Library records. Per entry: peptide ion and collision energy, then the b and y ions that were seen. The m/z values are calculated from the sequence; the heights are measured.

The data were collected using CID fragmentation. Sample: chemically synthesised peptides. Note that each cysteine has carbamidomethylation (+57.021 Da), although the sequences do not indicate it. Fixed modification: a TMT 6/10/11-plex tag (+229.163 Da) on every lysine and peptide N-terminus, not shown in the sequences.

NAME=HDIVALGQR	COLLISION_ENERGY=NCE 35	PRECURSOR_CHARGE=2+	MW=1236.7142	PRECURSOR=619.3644
|| Mass || RA [%] || Annotation ||
|| 175.119 || 2.0 || y(1) ||
|| 303.178 || 1.0 || y(2) ||
|| 347.708 || 6.0 || b(4)++ ||
|| 360.199 || 6.0 || y(3) ||
|| 367.229 || 19.0 || b(1) ||
|| 383.226 || 9.0 || b(5)++ ||
|| 439.768 || 2.0 || b(6)++ ||
|| 468.279 || 2.0 || b(7)++ ||
|| 473.283 || 8.0 || y(4) ||
|| 482.256 || 100.0 || b(2) ||
|| 532.309 || 2.0 || b(8)++ ||
|| 544.320 || 17.0 || y(5) ||
|| 595.340 || 23.0 || b(3) ||
|| 643.389 || 21.0 || y(6) ||
|| 694.409 || 27.0 || b(4) ||
|| 756.473 || 99.0 || y(7) ||
|| 765.446 || 36.0 || b(5) ||
|| 871.500 || 53.0 || y(8) ||
|| 878.530 || 22.0 || b(6) ||
|| 935.551 || 8.0 || b(7) ||
|| 1063.610 || 13.0 || b(8) ||

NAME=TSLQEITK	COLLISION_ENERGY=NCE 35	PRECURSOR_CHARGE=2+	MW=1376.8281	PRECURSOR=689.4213
|| Mass || RA [%] || Annotation ||
|| 331.218 || 30.0 || b(1) ||
|| 376.276 || 53.0 || y(1) ||
|| 418.250 || 41.0 || b(2) ||
|| 477.323 || 97.0 || y(2) ||
|| 531.334 || 51.0 || b(3) ||
|| 590.407 || 96.0 || y(3) ||
|| 659.393 || 69.0 || b(4) ||
|| 719.450 || 60.0 || y(4) ||
|| 788.435 || 100.0 || b(5) ||
|| 847.509 || 69.0 || y(5) ||
|| 901.519 || 64.0 || b(6) ||
|| 960.593 || 28.0 || y(6) ||
|| 1002.567 || 34.0 || b(7) ||
|| 1047.625 || 65.0 || y(7) ||

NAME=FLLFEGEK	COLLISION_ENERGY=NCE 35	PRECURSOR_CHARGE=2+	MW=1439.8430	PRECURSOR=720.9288
|| Mass || RA [%] || Annotation ||
|| 376.276 || 38.0 || y(1) ||
|| 377.239 || 58.0 || b(1) ||
|| 476.271 || 2.0 || y(6)++ ||
|| 490.323 || 76.0 || b(2) ||
|| 505.318 || 9.0 || y(2) ||
|| 532.813 || 1.0 || y(7)++ ||
|| 562.340 || 93.0 || y(3) ||
|| 603.407 || 82.0 || b(3) ||
|| 691.382 || 55.0 || y(4) ||
|| 750.475 || 37.0 || b(4) ||
|| 838.451 || 100.0 || y(5) ||
|| 879.518 || 65.0 || b(5) ||
|| 936.539 || 10.0 || b(6) ||
|| 951.535 || 70.0 || y(6) ||
|| 1064.619 || 49.0 || y(7) ||
|| 1065.582 || 48.0 || b(7) ||

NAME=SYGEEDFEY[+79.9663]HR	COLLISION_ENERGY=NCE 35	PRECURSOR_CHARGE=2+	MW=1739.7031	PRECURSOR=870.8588
|| Mass || RA [%] || Annotation ||
|| 312.178 || 1.0 || y(2) ||
|| 317.202 || 5.0 || b(1) ||
|| 416.163 || 3.0 || y(5)++ ||
|| 473.676 || 3.0 || y(6)++ ||
|| 480.266 || 3.0 || b(2) ||
|| 537.287 || 3.0 || b(3) ||
|| 538.198 || 2.0 || y(7)++ ||
|| 555.208 || 16.0 || y(3) ||
|| 631.230 || 3.0 || y(9)++ ||
|| 666.330 || 14.0 || b(4) ||
|| 684.250 || 4.0 || y(4) ||
|| 783.803 || 7.0 || b(10)++ ||
|| 795.372 || 15.0 || b(5) ||
|| 831.319 || 100.0 || y(5) ||
|| 910.399 || 65.0 || b(6) ||
|| 946.345 || 12.0 || y(6) ||
|| 1057.468 || 13.0 || b(7) ||
|| 1075.388 || 4.0 || y(7) ||
|| 1186.510 || 19.0 || b(8) ||
|| 1204.431 || 1.0 || y(8) ||
|| 1261.452 || 8.0 || y(9) ||
|| 1424.516 || 6.0 || y(10) ||
|| 1429.540 || 6.0 || b(9) ||
|| 1566.599 || 11.0 || b(10) ||

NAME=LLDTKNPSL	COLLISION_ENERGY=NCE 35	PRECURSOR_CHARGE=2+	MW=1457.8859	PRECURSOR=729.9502
|| Mass || RA [%] || Annotation ||
|| 316.187 || 3.0 || y(3) ||
|| 343.254 || 20.0 || b(1) ||
|| 430.230 || 2.0 || y(4) ||
|| 456.338 || 14.0 || b(2) ||
|| 515.339 || 16.0 || b(5)++ ||
|| 558.827 || 12.0 || y(8)++ ||
|| 571.365 || 93.0 || b(3) ||
|| 572.361 || 100.0 || b(6)++ ||
|| 620.887 || 12.0 || b(7)++ ||
|| 664.403 || 46.0 || b(8)++ ||
|| 672.413 || 16.0 || b(4) ||
|| 787.488 || 6.0 || y(5) ||
|| 888.535 || 78.0 || y(6) ||
|| 1003.562 || 17.0 || y(7) ||
|| 1029.671 || 5.0 || b(5) ||
|| 1116.646 || 24.0 || y(8) ||
|| 1143.714 || 9.0 || b(6) ||

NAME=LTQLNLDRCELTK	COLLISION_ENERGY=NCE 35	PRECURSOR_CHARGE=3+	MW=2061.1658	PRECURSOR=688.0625
|| Mass || RA [%] || Annotation ||
|| 343.254 || 11.6 || b(1) ||
|| 376.276 || 16.8 || y(1) ||
|| 440.244 || 1.1 || y(5)++ ||
|| 444.302 || 5.3 || b(2) ||
|| 477.323 || 22.1 || y(2) ||
|| 518.295 || 100.0 || y(6)++ ||
|| 572.361 || 21.1 || b(3) ||
|| 575.808 || 5.3 || y(7)++ ||
|| 590.407 || 31.6 || y(3) ||
|| 592.353 || 17.9 || b(8)++ ||
|| 632.350 || 4.2 || y(8)++ ||
|| 672.369 || 6.3 || b(9)++ ||
|| 719.450 || 11.6 || y(4) ||
|| 736.890 || 29.5 || b(10)++ ||
|| 745.914 || 10.5 || y(10)++ ||
|| 793.432 || 8.4 || b(11)++ ||
|| 799.488 || 15.8 || b(5) ||
|| 809.943 || 10.5 || y(11)++ ||
|| 843.956 || 7.4 || b(12)++ ||
|| 860.467 || 52.6 || y(12)++ ||
|| 879.481 || 23.2 || y(5) ||
|| 912.572 || 11.6 || b(6) ||
|| 1027.599 || 52.6 || b(7) ||
|| 1035.582 || 5.3 || y(6) ||
|| 1585.857 || 1.1 || b(11) ||

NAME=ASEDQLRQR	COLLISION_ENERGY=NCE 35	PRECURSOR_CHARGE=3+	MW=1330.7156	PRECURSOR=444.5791
|| Mass || RA [%] || Annotation ||
|| 175.119 || 8.5 || y(1) ||
|| 230.143 || 7.3 || y(3)++ ||
|| 286.685 || 4.9 || y(4)++ ||
|| 301.207 || 3.7 || b(1) ||
|| 303.178 || 6.1 || y(2) ||
|| 350.714 || 100.0 || y(5)++ ||
|| 388.239 || 7.3 || b(2) ||
|| 408.228 || 51.2 || y(6)++ ||
|| 459.279 || 4.9 || y(3) ||
|| 472.749 || 2.4 || y(7)++ ||
|| 515.280 || 13.4 || b(7)++ ||
|| 516.265 || 6.1 || y(8)++ ||
|| 517.282 || 17.1 || b(3) ||
|| 572.363 || 1.2 || y(4) ||
|| 579.309 || 17.1 || b(8)++ ||
|| 632.309 || 42.7 || b(4) ||
|| 760.367 || 4.9 || b(5) ||

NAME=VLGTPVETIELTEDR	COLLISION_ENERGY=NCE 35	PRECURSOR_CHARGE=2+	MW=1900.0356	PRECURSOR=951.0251
|| Mass || RA [%] || Annotation ||
|| 290.146 || 4.0 || y(2) ||
|| 329.239 || 21.0 || b(1) ||
|| 442.323 || 22.0 || b(2) ||
|| 499.344 || 24.0 || b(3) ||
|| 520.236 || 5.0 || y(4) ||
|| 600.392 || 36.0 || b(4) ||
|| 602.806 || 1.0 || y(10)++ ||
|| 633.320 || 18.0 || y(5) ||
|| 651.333 || 2.0 || y(11)++ ||
|| 697.445 || 1.0 || b(5) ||
|| 701.857 || 2.0 || y(12)++ ||
|| 762.363 || 7.0 || y(6) ||
|| 786.909 || 3.0 || y(14)++ ||
|| 796.513 || 9.0 || b(6) ||
|| 875.447 || 7.0 || y(7) ||
|| 925.556 || 20.0 || b(7) ||
|| 976.495 || 18.0 || y(8) ||
|| 1026.603 || 7.0 || b(8) ||
|| 1105.537 || 9.0 || y(9) ||
|| 1139.687 || 7.0 || b(9) ||
|| 1204.606 || 3.0 || y(10) ||
|| 1268.730 || 23.0 || b(10) ||
|| 1301.658 || 100.0 || y(11) ||
|| 1381.814 || 9.0 || b(11) ||
|| 1402.706 || 16.0 || y(12) ||
|| 1459.728 || 46.0 || y(13) ||
|| 1482.862 || 4.0 || b(12) ||
|| 1572.812 || 48.0 || y(14) ||
|| 1611.904 || 7.0 || b(13) ||
|| 1726.931 || 24.0 || b(14) ||

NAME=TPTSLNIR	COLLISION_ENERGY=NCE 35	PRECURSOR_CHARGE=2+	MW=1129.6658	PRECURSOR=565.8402
|| Mass || RA [%] || Annotation ||
|| 175.119 || 7.0 || y(1) ||
|| 288.203 || 3.0 || y(2) ||
|| 331.218 || 35.0 || b(1) ||
|| 400.735 || 1.0 || y(7)++ ||
|| 402.246 || 2.0 || y(3) ||
|| 515.330 || 4.0 || y(4) ||
|| 529.318 || 4.0 || b(3) ||
|| 602.362 || 3.0 || y(5) ||
|| 616.350 || 10.0 || b(4) ||
|| 703.410 || 2.0 || y(6) ||
|| 729.434 || 11.0 || b(5) ||
|| 800.462 || 100.0 || y(7) ||
|| 843.477 || 24.0 || b(6) ||
|| 956.561 || 12.0 || b(7) ||

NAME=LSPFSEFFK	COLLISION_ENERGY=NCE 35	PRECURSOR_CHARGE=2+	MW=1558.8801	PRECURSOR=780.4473
|| Mass || RA [%] || Annotation ||
|| 343.254 || 36.0 || b(1) ||
|| 376.276 || 28.0 || y(1) ||
|| 400.231 || 3.0 || y(4)++ ||
|| 430.286 || 46.0 || b(2) ||
|| 517.281 || 2.0 || y(6)++ ||
|| 523.344 || 26.0 || y(2) ||
|| 527.339 || 3.0 || b(3) ||
|| 565.808 || 2.0 || y(7)++ ||
|| 609.324 || 4.0 || y(8)++ ||
|| 670.413 || 49.0 || y(3) ||
|| 674.407 || 12.0 || b(4) ||
|| 761.440 || 12.0 || b(5) ||
|| 799.455 || 15.0 || y(4) ||
|| 886.487 || 23.0 || y(5) ||
|| 890.482 || 30.0 || b(6) ||
|| 1033.556 || 10.0 || y(6) ||
|| 1037.551 || 18.0 || b(7) ||
|| 1130.608 || 100.0 || y(7) ||
|| 1184.619 || 18.0 || b(8) ||
|| 1217.640 || 60.0 || y(8) ||

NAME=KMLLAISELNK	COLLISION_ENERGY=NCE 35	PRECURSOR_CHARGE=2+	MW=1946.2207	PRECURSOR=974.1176
|| Mass || RA [%] || Annotation ||
|| 376.276 || 44.0 || y(1) ||
|| 490.319 || 39.0 || y(2) ||
|| 502.303 || 2.0 || y(7)++ ||
|| 508.341 || 14.0 || b(5)++ ||
|| 564.883 || 8.0 || b(6)++ ||
|| 587.428 || 75.0 || b(1) ||
|| 603.403 || 58.0 || y(3) ||
|| 608.399 || 5.0 || b(7)++ ||
|| 615.387 || 1.0 || y(9)++ ||
|| 672.920 || 11.0 || b(8)++ ||
|| 680.907 || 1.0 || y(10)++ ||
|| 718.469 || 52.0 || b(2) ||
|| 729.462 || 6.0 || b(9)++ ||
|| 732.445 || 22.0 || y(4) ||
|| 786.483 || 14.0 || b(10)++ ||
|| 819.477 || 100.0 || y(5) ||
|| 831.553 || 76.0 || b(3) ||
|| 932.561 || 63.0 || y(6) ||
|| 944.637 || 91.0 || b(4) ||
|| 1003.599 || 71.0 || y(7) ||
|| 1015.674 || 97.0 || b(5) ||
|| 1116.683 || 57.0 || y(8) ||
|| 1128.758 || 79.0 || b(6) ||
|| 1215.790 || 20.0 || b(7) ||
|| 1229.767 || 38.0 || y(9) ||
|| 1344.833 || 48.0 || b(8) ||
|| 1360.807 || 64.0 || y(10) ||
|| 1457.917 || 29.0 || b(9) ||
|| 1571.959 || 31.0 || b(10) ||

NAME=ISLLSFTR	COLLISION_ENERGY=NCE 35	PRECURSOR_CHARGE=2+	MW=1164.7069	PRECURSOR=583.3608
|| Mass || RA [%] || Annotation ||
|| 175.119 || 11.3 || y(1) ||
|| 276.167 || 2.8 || y(2) ||
|| 343.254 || 36.6 || b(1) ||
|| 423.235 || 5.6 || y(3) ||
|| 430.286 || 16.9 || b(2) ||
|| 510.267 || 15.5 || y(4) ||
|| 543.370 || 32.4 || b(3) ||
|| 623.351 || 19.7 || y(5) ||
|| 656.454 || 45.1 || b(4) ||
|| 736.435 || 14.1 || y(6) ||
|| 743.486 || 39.4 || b(5) ||
|| 823.467 || 100.0 || y(7) ||
|| 890.555 || 19.7 || b(6) ||
|| 991.603 || 29.6 || b(7) ||

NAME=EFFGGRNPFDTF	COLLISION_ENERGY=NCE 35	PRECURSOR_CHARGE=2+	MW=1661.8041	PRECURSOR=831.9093
|| Mass || RA [%] || Annotation ||
|| 359.213 || 3.0 || b(1) ||
|| 462.250 || 4.0 || b(6)++ ||
|| 505.738 || 1.0 || y(9)++ ||
|| 506.281 || 3.0 || b(2) ||
|| 519.272 || 4.0 || b(7)++ ||
|| 567.798 || 1.0 || b(8)++ ||
|| 626.282 || 2.0 || y(5) ||
|| 641.333 || 4.0 || b(9)++ ||
|| 653.350 || 3.0 || b(3) ||
|| 698.846 || 100.0 || b(10)++ ||
|| 710.371 || 2.0 || b(4) ||
|| 740.325 || 3.0 || y(6) ||
|| 749.370 || 7.0 || b(11)++ ||
|| 767.393 || 1.0 || b(5) ||
|| 923.494 || 2.0 || b(6) ||
|| 1010.469 || 3.0 || y(9) ||
|| 1037.537 || 2.0 || b(7) ||
|| 1157.537 || 3.0 || y(10) ||
|| 1304.606 || 3.0 || y(11) ||

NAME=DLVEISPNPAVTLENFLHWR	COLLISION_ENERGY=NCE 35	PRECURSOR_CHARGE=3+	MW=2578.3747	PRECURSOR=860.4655
|| Mass || RA [%] || Annotation ||
|| 345.197 || 7.0 || b(1) ||
|| 361.198 || 23.0 || y(2) ||
|| 379.708 || 1.0 || y(5)++ ||
|| 436.730 || 3.0 || y(6)++ ||
|| 458.281 || 10.0 || b(2) ||
|| 498.257 || 38.0 || y(3) ||
|| 501.251 || 2.0 || y(7)++ ||
|| 557.350 || 23.0 || b(3) ||
|| 608.317 || 9.0 || y(9)++ ||
|| 611.341 || 25.0 || y(4) ||
|| 657.851 || 15.0 || y(10)++ ||
|| 686.392 || 36.0 || b(4) ||
|| 693.370 || 2.0 || y(11)++ ||
|| 741.896 || 41.0 || y(12)++ ||
|| 758.410 || 15.0 || y(5) ||
|| 798.918 || 6.0 || y(13)++ ||
|| 799.476 || 73.0 || b(5) ||
|| 847.444 || 17.0 || y(14)++ ||
|| 872.453 || 30.0 || y(6) ||
|| 886.508 || 100.0 || b(6) ||
|| 890.960 || 13.0 || y(15)++ ||
|| 947.502 || 8.0 || y(16)++ ||
|| 983.561 || 6.0 || b(7) ||
|| 1001.495 || 53.0 || y(7) ||
|| 1012.023 || 4.0 || y(17)++ ||
|| 1061.558 || 5.0 || y(18)++ ||
|| 1097.604 || 73.0 || b(8) ||
|| 1110.099 || 44.0 || b(18)++ ||
|| 1114.579 || 25.0 || y(8) ||
|| 1118.100 || 6.0 || y(19)++ ||
|| 1194.657 || 2.0 || b(9) ||
|| 1203.139 || 9.0 || b(19)++ ||
|| 1215.627 || 64.0 || y(9) ||
|| 1265.694 || 9.0 || b(10) ||
|| 1314.695 || 25.0 || y(10) ||
|| 1364.762 || 14.0 || b(11) ||
|| 1385.732 || 4.0 || y(11) ||
|| 1465.810 || 4.0 || b(12) ||
|| 1482.785 || 12.0 || y(12) ||
|| 1578.894 || 2.0 || b(13) ||
|| 1596.828 || 2.0 || y(13) ||
|| 1693.881 || 3.0 || y(14) ||
|| 1707.937 || 2.0 || b(14) ||